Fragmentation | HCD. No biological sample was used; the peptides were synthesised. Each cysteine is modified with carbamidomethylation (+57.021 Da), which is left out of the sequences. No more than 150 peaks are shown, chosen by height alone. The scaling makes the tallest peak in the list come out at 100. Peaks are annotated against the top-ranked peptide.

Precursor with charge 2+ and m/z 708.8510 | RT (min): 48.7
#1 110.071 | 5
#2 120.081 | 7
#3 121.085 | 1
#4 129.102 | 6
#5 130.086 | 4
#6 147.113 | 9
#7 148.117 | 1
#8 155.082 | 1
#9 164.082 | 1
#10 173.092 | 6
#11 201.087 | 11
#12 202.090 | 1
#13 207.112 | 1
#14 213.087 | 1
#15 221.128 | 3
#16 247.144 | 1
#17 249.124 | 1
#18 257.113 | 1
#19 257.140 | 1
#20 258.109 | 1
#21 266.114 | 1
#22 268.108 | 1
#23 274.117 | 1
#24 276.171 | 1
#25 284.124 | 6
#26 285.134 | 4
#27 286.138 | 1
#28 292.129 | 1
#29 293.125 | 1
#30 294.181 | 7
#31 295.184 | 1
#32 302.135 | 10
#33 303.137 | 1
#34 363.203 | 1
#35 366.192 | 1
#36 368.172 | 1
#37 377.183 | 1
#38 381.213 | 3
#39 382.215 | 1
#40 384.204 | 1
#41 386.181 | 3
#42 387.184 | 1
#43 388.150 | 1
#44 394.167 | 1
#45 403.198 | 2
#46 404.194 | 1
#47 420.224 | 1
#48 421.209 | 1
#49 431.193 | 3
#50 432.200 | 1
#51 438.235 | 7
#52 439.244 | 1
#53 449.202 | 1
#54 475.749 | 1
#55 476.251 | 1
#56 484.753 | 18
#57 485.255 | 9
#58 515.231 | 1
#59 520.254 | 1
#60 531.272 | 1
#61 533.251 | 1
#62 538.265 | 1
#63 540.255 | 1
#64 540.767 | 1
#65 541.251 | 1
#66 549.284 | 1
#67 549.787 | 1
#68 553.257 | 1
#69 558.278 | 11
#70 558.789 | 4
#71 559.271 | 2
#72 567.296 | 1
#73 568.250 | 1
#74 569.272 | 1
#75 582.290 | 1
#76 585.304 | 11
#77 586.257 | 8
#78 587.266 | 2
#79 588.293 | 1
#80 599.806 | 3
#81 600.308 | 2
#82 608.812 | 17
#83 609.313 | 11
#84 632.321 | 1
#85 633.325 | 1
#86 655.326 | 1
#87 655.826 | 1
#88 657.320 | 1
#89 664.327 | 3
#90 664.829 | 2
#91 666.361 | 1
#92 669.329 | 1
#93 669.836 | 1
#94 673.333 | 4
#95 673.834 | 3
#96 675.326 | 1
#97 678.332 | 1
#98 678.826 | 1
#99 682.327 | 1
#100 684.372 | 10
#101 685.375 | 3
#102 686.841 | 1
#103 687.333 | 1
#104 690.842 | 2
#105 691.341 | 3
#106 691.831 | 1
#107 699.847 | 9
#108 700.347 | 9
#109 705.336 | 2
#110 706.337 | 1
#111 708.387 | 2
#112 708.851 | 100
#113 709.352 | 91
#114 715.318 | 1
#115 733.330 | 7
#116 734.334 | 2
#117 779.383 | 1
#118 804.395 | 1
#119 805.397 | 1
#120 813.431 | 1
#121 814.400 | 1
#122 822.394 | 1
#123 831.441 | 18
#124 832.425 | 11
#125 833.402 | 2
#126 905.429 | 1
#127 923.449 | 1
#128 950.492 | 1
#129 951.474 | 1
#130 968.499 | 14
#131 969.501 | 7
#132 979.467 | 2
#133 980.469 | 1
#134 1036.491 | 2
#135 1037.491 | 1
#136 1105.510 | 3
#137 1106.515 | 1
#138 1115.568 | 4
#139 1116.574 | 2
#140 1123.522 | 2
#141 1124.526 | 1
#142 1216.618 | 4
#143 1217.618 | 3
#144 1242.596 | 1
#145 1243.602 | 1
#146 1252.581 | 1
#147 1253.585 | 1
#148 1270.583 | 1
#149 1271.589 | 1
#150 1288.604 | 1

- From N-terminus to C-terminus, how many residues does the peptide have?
  Peptide length = 12 residues.

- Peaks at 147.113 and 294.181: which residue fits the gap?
  Gap of 147.068 observed, consistent with residue mass 147.068 for phenylalanine (F).

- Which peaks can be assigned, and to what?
  147.113,y1 +K
294.181,y2 +F
381.213,y3 +S
438.235,y4 +G
585.304,y5 +F
684.372,y6 +V
831.441,y7 +F
968.499,y8 +H
484.753,y8++
1115.568,y9 +F
1216.618,y10 +T
608.812,y10++
673.333,y11++ +E
201.087,b2 +AE
302.135,b3 +T
449.202,b4 +F
586.257,b5 +H
733.330,b6 +F
979.467,b8 +VF
1036.491,b9 +G
1123.522,b10 +S
1270.583,b11 +F
129.102,y1-H2O
130.086,y1-NH3
276.171,y2-H2O
363.203,y3-H2O
420.224,y4-H2O
421.209,y4-NH3
567.296,y5-H2O
666.361,y6-H2O
813.431,y7-H2O
950.492,y8-H2O
951.474,y8-NH3
475.749,y8-H2O++
549.284,y9-H2O++
599.806,y10-H2O++
664.327,y11-H2O++
284.124,b3-H2O
431.193,b4-H2O
568.250,b5-H2O
715.318,b6-H2O
1105.510,b10-H2O
553.257,b10-H2O++
1252.581,b11-H2O
173.092,a2
705.336,a6
1242.596,a11
699.847,prec-H2O++
708.851,prec++
221.128,internal-TF-CO
247.144,internal-FV
249.124,internal-TF
257.140,internal-FH-CO
274.117,internal-FGS-H2O
285.134,internal-FH
292.129,internal-FGS
368.172,internal-TFH-H2O
384.204,internal-HFV
386.181,internal-TFH
432.200,internal-FHF
531.272,internal-FHFV
533.251,internal-TFHF
110.071,immonium H
120.081,immonium F
121.085,immonium F iso1
148.117,y1 iso1
202.090,b2 iso1
286.138,internal-FH iso1
295.184,y2 iso1
303.137,b3 iso1
382.215,y3 iso1
387.184,internal-TFH iso1
476.251,y8-H2O++ iso1
485.255,y8++ iso1
549.787,y9-H2O++ iso1
587.266,b5 iso1
600.308,y10-H2O++ iso1
609.313,y10++ iso1
664.829,y11-H2O++ iso1
673.834,y11++ iso1
685.375,y6 iso1
700.347,prec-H2O++ iso1
706.337,a6 iso1
709.352,prec++ iso1
734.334,b6 iso1
969.501,y8 iso1
980.469,b8 iso1
1037.491,b9 iso1
1106.515,b10-H2O iso1
1116.574,y9 iso1
1124.526,b10 iso1
1217.618,y10 iso1
1243.602,a11 iso1
1253.585,b11-H2O iso1
1271.589,b11 iso1

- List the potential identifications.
  AETFHFVFGSFK, high

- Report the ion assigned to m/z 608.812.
  m/z 608.812 is due to y10++, that is, the last 10 residues (TFHFVFGSFK), charge 2+.